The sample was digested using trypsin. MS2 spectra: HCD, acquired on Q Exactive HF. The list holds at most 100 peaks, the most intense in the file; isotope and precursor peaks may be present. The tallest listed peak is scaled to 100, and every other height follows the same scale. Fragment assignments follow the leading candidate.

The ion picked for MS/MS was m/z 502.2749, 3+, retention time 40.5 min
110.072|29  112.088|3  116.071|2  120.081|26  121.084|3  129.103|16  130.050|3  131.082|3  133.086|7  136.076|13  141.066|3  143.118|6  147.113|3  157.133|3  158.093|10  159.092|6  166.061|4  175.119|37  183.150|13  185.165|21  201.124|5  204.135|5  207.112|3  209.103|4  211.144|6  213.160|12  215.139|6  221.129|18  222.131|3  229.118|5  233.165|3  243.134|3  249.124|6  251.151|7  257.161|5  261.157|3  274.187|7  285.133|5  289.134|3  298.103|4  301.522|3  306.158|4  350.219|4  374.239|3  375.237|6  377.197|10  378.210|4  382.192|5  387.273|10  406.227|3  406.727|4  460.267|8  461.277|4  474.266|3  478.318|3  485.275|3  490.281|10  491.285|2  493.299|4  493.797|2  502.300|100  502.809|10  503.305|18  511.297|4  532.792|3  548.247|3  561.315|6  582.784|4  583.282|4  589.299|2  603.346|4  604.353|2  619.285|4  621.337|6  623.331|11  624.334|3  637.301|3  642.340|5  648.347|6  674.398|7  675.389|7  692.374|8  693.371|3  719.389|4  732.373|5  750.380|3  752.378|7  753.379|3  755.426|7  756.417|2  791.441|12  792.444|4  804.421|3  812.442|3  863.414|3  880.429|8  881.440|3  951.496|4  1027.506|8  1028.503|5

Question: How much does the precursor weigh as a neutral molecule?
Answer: 1503.803 Da. Working: subtract the proton mass 1.00728 from the m/z, then multiply by 3.

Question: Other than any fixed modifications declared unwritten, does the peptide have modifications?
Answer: No, there is none to report.

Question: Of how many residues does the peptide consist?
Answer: 11 residues in total.

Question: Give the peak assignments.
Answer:
m/z 175.119: y1 +R
m/z 274.187: y2 +V
m/z 460.267: y3 +W
m/z 623.331: y4 +Y
m/z 752.378: y5 +E
m/z 880.429: y6 +Q
m/z 1027.506: y7 +F
m/z 582.784: y8++ +H
m/z 478.318: b4
m/z 158.093: y1-NH3
m/z 257.161: y2-NH3
m/z 863.414: y6-NH3
m/z 211.144: b2-NH3
m/z 350.219: internal VIH
m/z 110.072: Imm-H
m/z 112.088: Imm-R-NH3
m/z 120.081: Imm-F
m/z 136.076: Imm-Y
m/z 159.092: Imm-W
m/z 121.084: Imm-F M+1
m/z 583.282: y8++ M+1
m/z 624.334: y4 M+1
m/z 753.379: y5 M+1
m/z 881.440: y6 M+1
m/z 1028.503: y7 M+1

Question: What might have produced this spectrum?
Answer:
1. KVIHFQEYWVR, 99%

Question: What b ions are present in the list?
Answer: b4.